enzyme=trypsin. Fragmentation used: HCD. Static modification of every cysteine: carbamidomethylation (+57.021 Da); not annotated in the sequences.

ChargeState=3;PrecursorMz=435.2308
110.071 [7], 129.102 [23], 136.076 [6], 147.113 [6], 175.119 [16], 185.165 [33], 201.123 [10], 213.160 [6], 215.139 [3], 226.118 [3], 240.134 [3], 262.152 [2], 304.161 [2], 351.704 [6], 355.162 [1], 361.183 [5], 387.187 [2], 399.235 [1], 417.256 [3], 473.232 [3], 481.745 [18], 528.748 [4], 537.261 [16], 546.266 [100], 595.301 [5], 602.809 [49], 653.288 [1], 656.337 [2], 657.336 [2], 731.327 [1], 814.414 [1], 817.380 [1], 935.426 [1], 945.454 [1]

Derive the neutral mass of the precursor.
1302.671 Da = 3 × (m/z − 1.00728).

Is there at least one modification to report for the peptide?
Negative.

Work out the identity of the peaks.
y1 +R: 175.119
y4 +GKG: 417.256
y6++ +RE: 351.704
y8++ +ME: 481.745
y9++ +E: 546.266
y10++ +I: 602.809
b2 +VI: 213.160
y7-NH3: 814.414
y8-NH3: 945.454
y8-NH3++: 473.232
y9-H2O++: 537.261
a2: 185.165

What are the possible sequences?
VIEMEREGKGR - 0.99

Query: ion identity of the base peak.
m/z 546.266 corresponds to y9++, i.e. the last 9 residues (EMEREGKGR), charge 2+.

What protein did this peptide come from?
Cytoskeleton-associated protein 5 (CKAP5, Q14008), residues 1886 to 1896.

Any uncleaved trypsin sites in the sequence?
The enzyme failed to cut after R6 and K9, giving a count of 2.